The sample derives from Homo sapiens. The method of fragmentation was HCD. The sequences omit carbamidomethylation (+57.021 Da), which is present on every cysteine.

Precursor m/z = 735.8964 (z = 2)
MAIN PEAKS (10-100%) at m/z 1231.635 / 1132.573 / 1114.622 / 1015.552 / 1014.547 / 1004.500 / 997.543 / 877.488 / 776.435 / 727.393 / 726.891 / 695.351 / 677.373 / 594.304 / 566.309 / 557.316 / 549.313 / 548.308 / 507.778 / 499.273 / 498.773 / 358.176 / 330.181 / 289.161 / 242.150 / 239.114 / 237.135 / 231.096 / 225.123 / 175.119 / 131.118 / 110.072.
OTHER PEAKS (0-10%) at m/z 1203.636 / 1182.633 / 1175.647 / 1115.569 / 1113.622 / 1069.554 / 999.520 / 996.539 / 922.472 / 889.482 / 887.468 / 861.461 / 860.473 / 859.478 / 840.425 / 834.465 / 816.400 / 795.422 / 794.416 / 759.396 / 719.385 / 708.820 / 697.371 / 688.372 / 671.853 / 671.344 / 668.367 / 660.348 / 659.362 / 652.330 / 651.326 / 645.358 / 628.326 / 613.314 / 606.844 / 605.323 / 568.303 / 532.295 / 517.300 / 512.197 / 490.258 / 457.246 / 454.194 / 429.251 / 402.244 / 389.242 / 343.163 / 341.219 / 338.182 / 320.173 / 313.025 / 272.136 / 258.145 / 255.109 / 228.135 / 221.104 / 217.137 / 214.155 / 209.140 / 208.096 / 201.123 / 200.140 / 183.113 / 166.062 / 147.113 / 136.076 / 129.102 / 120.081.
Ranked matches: {"[Gln->pyro-Glu]-QFVVHTVQFLNR": "high"}
Molecular formula: C69H103N19O17
Calculated mass: 1469.7779 Da
Intensity explained: 76%
Bond coverage: 10 of 11
Protein: WASH complex subunit 3 (WASHC3, Q9Y3C0)
Location: 32-43
Organism: Homo sapiens
Marked peaks:
y7: 877.488
y8 iso1: 1015.552
precursor-NH3^2+: 727.393
y8: 1014.547
immonium H: 110.072
y6: 776.435
y8^2+: 507.778
y8-H2O^2+ iso1: 499.273
y5: 677.373
y8-H2O^2+: 498.773
b3: 358.176
b5: 594.304
precursor-H2O^2+: 726.891
y4: 549.313
y1: 175.119
a5: 566.309
a3: 330.181
b6: 695.351
internal-HT: 239.114
internal-VH: 237.135
y9^2+: 557.316
y2: 289.161
y9-H2O^2+: 548.308
b8: 922.472
y3: 402.244
immonium F: 120.081
y8-H2O: 996.539
a4: 429.251
internal-VH-CO: 209.140
internal-VHT: 338.182
internal-VQ: 228.135
y9: 1113.622
b9: 1069.554
y5-NH3: 660.348
y2-NH3: 272.136
b4: 457.246
b7: 794.416
y10^2+: 606.844
y7-NH3: 860.473
internal-VHT-H2O: 320.173
y7-H2O: 859.478
y4-NH3: 532.295
b10: 1182.633
internal-VQ-CO: 200.140
internal-TV: 201.123
internal-HT-H2O: 221.104
internal-TV-H2O: 183.113